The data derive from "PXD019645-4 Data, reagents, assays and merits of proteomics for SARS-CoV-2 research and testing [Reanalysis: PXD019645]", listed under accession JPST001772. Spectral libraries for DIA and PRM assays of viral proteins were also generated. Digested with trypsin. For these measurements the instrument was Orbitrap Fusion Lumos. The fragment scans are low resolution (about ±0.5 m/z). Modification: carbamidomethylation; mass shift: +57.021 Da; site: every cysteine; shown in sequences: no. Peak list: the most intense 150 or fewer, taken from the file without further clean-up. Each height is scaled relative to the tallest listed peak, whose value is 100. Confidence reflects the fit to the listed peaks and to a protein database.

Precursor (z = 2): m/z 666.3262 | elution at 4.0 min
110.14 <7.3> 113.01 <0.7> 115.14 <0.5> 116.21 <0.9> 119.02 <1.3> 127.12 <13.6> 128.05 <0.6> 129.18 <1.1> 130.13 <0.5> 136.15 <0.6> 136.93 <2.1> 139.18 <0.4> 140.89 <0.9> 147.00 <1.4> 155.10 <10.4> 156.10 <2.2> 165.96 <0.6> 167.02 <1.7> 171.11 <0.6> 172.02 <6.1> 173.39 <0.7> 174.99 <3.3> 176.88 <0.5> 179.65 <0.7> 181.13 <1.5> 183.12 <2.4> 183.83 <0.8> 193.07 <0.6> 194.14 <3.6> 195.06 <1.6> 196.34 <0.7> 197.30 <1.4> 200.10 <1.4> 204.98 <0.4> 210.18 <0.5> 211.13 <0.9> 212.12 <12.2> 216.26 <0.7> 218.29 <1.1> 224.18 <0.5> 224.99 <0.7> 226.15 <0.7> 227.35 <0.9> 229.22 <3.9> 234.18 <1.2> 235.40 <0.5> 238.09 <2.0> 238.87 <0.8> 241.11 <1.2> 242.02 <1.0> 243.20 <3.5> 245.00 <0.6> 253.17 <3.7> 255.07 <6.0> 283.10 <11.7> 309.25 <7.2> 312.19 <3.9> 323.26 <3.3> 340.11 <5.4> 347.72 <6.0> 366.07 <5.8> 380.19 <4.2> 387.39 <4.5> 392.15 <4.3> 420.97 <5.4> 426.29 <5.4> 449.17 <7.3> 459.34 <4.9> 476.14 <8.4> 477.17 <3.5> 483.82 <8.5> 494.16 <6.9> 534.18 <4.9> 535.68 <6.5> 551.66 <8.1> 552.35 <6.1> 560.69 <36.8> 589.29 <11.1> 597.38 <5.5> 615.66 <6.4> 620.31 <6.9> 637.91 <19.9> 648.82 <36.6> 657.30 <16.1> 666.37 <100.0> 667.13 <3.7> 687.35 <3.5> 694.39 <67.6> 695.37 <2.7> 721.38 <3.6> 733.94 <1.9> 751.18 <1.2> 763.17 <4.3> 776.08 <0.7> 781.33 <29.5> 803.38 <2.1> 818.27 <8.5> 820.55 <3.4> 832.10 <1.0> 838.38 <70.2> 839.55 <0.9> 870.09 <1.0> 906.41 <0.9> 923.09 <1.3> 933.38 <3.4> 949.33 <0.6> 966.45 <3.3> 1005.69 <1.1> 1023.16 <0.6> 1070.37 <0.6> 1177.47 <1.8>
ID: GPGPGQGSPGGGPGPR (99%)
PTMs: none; Formula: C55H86N20O19; Error: +0.0 ppm; Explained intensity: 55%; Bonds covered: 11 of 15; Neutral mass: 1330.638 Da; Order not shown by the fragments: P13-P15
Interpreted peaks:
y1 174.99
y4 426.29
y7 597.38
y8 694.39
y8++ 347.72
y9 781.33
y10 838.38
y11 966.45
y11++ 483.82
y13++ 560.69
y14 1177.47
y14++ 589.29
y15++ 637.91
b2 155.10
b3 212.12
b4 309.25
b5 366.07
b6 494.16
y2-NH3 255.07
y3-NH3 312.19
y10-H2O 820.55
b3-H2O 194.14
b6-H2O 476.14
b7-NH3 534.18
b8-H2O 620.31
a2 127.12
y13-H2O++ or b7 551.66
prec-H2O++ 657.30
y8 isotope 695.37
y10 isotope 839.55